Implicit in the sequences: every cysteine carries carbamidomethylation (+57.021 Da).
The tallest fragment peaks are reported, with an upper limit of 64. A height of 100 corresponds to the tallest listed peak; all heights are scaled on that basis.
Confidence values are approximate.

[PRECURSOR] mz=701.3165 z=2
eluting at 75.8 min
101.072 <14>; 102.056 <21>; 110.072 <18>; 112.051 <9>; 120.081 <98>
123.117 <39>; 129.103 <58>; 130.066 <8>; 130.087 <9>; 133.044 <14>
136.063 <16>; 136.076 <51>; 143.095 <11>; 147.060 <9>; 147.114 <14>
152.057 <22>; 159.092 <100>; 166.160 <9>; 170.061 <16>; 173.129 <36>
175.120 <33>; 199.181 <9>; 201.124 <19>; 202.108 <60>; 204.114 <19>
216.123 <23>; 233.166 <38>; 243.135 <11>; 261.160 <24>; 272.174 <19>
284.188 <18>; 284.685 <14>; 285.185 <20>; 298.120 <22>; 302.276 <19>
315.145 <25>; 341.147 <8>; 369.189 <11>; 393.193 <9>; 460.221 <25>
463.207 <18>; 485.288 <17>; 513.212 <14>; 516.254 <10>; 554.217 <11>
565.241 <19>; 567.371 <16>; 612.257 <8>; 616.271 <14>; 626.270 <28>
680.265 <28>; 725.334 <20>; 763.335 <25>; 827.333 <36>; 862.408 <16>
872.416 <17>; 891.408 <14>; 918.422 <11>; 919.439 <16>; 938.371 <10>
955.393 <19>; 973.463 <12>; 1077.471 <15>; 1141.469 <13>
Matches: {"FLWQFN(+0.98)GDM(+15.99)AR": "99%"}
Modifications: deamidation on N6 and oxidation on M9
Chemical formula: C64H88N16O18S
Calculated mass: 1400.6183 Da
Precursor mass error: +0.1 ppm
Intensity explained: 35%
Source protein: Uncharacterized protein (Esi_0231_0015, D7FSC2)
Location: 48-58
Organism: Ectocarpus siliculosus
Neutral mass: 1400.618 Da
Residues whose order the peaks leave open: F1-L2, G7-D8, M9-A10
What each peak is: 101.072 Q immonium, 120.081 F immonium, 159.092 W immonium, 175.120 y1, 233.166 a2, 261.160 b2, 393.193 y3, 565.241 y5, 616.271 y6-CH4SO, 680.265 y6, 763.335 y7-CH4SO, 827.333 y7, 938.371 y8-NH3, 955.393 y8, 1077.471 y9-CH4SO, 1141.469 y9

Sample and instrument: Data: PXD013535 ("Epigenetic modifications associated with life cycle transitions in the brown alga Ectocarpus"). organism=Ectocarpus siliculosus. Recorded for this sample: strain: Ec32; material: histones from isolated nuclei; extract: acid-extracted histones, SDS-PAGE gel band, protease digest. Digestion enzyme: trypsin. Mass spectrometer: Q Exactive HF-X. Fragmentation method: HCD.